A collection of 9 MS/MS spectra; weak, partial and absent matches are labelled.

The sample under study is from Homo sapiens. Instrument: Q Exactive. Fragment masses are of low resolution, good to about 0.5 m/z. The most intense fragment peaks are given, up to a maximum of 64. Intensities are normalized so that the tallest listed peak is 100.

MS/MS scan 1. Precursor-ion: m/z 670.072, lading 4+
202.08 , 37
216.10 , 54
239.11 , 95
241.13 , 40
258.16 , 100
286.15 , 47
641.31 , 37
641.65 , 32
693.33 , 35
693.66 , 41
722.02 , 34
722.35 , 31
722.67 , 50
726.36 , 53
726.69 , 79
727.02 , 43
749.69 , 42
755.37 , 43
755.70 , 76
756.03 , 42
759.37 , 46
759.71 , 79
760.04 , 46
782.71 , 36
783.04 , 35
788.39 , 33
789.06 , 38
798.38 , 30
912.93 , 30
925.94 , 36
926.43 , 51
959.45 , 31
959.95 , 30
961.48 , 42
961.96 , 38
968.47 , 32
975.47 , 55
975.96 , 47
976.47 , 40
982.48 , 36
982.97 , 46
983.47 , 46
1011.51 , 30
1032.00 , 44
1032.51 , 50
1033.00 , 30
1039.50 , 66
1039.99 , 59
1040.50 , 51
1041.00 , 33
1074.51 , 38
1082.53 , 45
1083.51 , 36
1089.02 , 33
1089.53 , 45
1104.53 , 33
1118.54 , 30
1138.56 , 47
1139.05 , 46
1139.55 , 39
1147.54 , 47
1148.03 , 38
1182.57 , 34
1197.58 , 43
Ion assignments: no ion series assigned
Likeliest peptide: unassigned

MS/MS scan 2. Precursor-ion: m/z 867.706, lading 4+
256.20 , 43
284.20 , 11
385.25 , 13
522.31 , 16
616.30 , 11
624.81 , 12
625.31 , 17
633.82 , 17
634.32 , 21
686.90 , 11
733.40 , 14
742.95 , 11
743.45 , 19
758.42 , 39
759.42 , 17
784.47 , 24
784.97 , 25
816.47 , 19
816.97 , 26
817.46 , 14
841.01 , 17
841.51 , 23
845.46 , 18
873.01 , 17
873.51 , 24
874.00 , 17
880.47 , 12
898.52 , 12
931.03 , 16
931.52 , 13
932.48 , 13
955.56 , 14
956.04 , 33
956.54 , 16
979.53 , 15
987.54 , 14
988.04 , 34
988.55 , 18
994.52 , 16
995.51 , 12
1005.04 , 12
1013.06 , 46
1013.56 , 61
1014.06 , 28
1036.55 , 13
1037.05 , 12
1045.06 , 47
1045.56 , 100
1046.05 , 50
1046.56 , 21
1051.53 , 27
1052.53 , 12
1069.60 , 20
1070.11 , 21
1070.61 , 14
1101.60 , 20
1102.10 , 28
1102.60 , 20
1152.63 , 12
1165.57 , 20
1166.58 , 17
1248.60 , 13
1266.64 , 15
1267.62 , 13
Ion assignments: no ion series assigned
Likeliest peptide: no reliable match

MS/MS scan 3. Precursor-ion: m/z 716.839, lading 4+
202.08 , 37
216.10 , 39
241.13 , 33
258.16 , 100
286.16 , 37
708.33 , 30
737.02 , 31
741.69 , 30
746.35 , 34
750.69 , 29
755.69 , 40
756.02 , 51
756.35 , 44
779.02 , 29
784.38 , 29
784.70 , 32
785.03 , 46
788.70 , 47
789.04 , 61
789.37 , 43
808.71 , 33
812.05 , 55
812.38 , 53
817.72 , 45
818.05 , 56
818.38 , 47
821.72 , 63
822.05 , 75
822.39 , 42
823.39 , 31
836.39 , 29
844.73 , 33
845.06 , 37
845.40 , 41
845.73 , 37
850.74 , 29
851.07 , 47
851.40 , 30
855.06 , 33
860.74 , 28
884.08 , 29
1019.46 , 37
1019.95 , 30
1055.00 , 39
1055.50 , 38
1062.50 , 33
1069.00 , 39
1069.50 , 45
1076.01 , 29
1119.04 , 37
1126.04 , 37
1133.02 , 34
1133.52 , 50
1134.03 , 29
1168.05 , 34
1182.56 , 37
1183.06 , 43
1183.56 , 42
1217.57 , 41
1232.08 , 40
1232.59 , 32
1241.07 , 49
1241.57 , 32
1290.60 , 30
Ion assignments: no ion series assigned
Likeliest peptide: no peptide assigned

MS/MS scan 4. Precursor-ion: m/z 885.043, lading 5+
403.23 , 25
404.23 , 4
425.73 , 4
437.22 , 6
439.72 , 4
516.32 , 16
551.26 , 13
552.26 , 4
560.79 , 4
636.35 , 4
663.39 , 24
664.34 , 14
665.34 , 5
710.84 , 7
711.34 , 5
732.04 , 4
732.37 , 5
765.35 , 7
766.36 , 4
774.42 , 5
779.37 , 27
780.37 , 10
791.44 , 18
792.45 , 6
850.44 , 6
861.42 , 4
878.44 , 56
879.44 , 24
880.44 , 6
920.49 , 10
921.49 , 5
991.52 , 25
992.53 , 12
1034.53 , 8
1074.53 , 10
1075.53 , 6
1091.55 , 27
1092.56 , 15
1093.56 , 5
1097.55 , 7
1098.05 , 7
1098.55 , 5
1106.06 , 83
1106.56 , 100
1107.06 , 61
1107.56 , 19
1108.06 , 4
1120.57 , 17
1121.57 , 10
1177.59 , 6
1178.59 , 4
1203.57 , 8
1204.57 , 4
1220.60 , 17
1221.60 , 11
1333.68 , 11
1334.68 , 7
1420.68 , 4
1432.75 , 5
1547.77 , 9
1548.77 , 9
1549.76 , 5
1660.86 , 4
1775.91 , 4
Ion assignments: no ion series assigned
Likeliest peptide: no peptide assigned

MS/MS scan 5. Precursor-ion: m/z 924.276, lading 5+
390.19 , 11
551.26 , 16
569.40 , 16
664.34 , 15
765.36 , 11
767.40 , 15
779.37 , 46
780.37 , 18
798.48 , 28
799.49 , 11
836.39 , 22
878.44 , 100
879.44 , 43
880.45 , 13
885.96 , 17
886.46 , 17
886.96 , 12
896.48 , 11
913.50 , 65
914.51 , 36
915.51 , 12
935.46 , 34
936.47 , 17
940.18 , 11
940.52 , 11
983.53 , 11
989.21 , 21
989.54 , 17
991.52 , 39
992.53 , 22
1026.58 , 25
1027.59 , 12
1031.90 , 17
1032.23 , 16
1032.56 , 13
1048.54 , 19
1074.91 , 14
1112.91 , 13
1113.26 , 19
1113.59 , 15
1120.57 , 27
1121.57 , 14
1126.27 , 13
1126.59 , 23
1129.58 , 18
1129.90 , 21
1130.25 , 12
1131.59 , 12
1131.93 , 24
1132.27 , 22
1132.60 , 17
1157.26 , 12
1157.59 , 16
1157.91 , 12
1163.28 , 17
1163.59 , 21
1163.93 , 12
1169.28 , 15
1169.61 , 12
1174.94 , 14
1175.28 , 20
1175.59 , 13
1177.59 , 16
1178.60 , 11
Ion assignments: no ion series assigned
Likeliest peptide: no reliable match

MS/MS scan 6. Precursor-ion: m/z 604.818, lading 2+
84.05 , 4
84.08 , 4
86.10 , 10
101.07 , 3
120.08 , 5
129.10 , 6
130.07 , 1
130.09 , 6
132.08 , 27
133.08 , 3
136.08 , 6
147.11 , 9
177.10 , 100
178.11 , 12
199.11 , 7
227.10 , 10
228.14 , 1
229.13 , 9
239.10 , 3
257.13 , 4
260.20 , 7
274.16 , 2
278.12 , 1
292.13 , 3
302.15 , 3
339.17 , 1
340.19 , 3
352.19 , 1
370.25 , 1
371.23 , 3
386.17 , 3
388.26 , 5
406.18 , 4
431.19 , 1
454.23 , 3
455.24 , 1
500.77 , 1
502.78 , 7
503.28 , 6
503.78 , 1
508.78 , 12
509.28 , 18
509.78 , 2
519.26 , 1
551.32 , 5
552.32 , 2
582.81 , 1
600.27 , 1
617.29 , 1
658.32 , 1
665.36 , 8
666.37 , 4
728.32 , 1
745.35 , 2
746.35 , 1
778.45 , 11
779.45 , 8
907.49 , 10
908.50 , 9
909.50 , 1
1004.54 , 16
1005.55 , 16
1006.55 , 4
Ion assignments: 147.11 y1 +K | 665.36 y6 | 778.45 y7 +L | 907.49 y8 +E | 454.23 y8^2 | 302.15 b2 +[Acetyl]-MQ | 1005.55 b8 | 129.10 y1-H2O | 509.28 y9-H2O^2 | 274.16 a2 | 86.10 L/I immonium | 120.08 F immonium | 666.37 y6 13C | 1006.55 b8 13C
Likeliest peptide: [Acetyl]-MQELFVSKGK (prob. 95%)

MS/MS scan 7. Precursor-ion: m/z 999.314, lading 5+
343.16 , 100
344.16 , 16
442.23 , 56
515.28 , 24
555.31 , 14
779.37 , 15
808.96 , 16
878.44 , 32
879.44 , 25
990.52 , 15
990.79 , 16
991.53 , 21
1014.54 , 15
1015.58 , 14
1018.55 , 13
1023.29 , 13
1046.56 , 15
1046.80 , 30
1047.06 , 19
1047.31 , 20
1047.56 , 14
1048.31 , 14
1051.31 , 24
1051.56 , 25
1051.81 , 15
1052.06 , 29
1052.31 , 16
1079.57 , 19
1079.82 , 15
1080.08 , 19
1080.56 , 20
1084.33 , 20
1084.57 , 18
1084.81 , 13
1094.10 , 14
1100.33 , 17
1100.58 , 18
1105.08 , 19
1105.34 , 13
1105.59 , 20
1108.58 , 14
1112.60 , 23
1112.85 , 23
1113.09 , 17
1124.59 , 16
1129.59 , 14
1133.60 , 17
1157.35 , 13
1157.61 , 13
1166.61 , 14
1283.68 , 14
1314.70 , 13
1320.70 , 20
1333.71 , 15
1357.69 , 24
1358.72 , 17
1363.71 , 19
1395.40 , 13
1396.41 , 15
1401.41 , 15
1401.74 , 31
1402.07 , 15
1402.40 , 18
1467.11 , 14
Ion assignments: no ion series assigned
Likeliest peptide: unidentified

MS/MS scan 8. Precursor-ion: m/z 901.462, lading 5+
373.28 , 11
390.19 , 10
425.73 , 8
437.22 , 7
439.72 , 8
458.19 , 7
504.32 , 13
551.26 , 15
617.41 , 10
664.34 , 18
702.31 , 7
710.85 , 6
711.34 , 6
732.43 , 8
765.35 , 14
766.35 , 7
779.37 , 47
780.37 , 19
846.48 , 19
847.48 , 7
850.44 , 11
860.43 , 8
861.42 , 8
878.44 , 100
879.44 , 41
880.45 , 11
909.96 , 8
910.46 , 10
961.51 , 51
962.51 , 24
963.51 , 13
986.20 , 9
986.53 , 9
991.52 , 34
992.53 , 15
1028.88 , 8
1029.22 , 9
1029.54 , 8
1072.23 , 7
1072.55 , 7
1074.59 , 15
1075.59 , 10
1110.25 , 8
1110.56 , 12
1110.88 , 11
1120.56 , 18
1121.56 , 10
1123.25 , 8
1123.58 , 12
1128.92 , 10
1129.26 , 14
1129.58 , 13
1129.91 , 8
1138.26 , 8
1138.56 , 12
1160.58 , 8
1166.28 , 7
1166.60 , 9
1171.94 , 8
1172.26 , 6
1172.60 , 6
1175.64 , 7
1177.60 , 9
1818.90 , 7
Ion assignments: no ion series assigned
Likeliest peptide: no reliable match

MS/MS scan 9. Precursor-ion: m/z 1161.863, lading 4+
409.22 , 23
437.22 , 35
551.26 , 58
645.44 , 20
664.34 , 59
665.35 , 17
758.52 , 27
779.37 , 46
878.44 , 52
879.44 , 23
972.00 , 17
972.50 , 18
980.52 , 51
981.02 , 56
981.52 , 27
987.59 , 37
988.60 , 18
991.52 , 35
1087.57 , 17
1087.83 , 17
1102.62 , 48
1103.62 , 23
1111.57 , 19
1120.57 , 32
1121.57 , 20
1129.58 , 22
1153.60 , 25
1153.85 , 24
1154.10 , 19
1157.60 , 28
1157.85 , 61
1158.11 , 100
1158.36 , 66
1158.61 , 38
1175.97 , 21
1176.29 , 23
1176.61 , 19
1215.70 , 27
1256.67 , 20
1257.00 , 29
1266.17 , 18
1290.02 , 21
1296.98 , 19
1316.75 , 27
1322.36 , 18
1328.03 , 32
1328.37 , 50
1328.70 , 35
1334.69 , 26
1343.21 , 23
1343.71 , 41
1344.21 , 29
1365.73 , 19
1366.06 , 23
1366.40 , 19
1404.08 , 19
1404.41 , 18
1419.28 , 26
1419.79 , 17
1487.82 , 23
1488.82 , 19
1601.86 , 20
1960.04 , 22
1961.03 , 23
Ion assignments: no ion series assigned
Likeliest peptide: none found